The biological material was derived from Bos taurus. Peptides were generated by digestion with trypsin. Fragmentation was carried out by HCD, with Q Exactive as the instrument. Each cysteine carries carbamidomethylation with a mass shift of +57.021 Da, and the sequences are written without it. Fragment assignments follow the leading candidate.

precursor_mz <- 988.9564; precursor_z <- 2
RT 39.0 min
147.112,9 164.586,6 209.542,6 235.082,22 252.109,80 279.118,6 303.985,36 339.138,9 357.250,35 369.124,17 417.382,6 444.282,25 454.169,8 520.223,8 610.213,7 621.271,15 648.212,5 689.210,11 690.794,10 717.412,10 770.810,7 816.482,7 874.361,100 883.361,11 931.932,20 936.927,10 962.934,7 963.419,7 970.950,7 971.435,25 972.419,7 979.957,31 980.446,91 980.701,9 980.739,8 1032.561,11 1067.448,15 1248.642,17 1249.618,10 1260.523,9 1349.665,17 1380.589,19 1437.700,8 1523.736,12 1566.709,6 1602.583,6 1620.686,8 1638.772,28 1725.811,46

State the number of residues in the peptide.
19 residues long.

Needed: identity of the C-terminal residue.
Lysine, K.

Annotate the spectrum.
  147.112 y(1)
  235.082 b(2)-NH3
  252.109 b(2)
  339.138 b(3)
  357.250 y(3)
  444.282 y(4)
  454.169 b(4)
  610.213 b(6)-H2O
  717.412 y(7)
  816.482 y(8)
  931.932 y(18)++
  979.957 parent-H2O++
  980.446 parent-NH3++
  1032.561 y(10)
  1248.642 y(12)
  1349.665 y(13)
  1523.736 y(15)
  1620.686 b(16)
  1638.772 y(16)
  1725.811 y(17)

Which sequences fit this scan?
NHSDSSTSESEVSSVSPIK (high, 99%)

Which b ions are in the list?
b2, b3, b4 and b16.

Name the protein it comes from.
Protein phosphatase 4 regulatory subunit 2 (PPP4R2, F1N3Z8), residues 244 to 262.